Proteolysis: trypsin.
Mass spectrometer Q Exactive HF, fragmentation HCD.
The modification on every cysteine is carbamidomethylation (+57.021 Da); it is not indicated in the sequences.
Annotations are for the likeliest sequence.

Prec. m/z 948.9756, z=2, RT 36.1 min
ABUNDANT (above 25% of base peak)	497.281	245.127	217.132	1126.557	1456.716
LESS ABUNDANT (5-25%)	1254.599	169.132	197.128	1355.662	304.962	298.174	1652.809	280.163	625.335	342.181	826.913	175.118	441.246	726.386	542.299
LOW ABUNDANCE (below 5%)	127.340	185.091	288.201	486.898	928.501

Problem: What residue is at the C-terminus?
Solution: R, arginine.

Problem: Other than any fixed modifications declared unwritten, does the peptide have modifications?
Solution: No, nothing to report.

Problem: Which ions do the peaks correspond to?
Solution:
* 497.28 = y4
* 245.13 = b2
* 217.13 = a2
* 1126.56 = y10
* 1456.72 = y13
* 1254.60 = y11
* 169.13 = PV-CO internal
* 197.13 = PV internal
* 1355.66 = y12
* 298.17 = PVT internal
* 1652.81 = y15
* 280.16 = PVT-H2O internal
* 625.34 = y5
* 342.18 = b3
* 826.91 = y15++
* 175.12 = y1
* 441.25 = b4
* 726.39 = y6
* 542.30 = b5

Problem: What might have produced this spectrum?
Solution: PFPVTTQGSQQTQPPQR (very strong)

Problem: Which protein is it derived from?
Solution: Poly(A) polymerase alpha (Papola, Q61183), residues 2 to 18.

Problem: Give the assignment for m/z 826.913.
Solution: m/z: 826.913 | Ion: y15++ | Description: the last 15 residues (PVTTQGSQQTQPPQR), charge 2+

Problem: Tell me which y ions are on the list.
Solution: y1, y4, y5, y6, y10, y11, y12, y13 and y15.

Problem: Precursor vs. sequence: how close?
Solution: m/z (calc) = 948.9818; error = -6.5 ppm.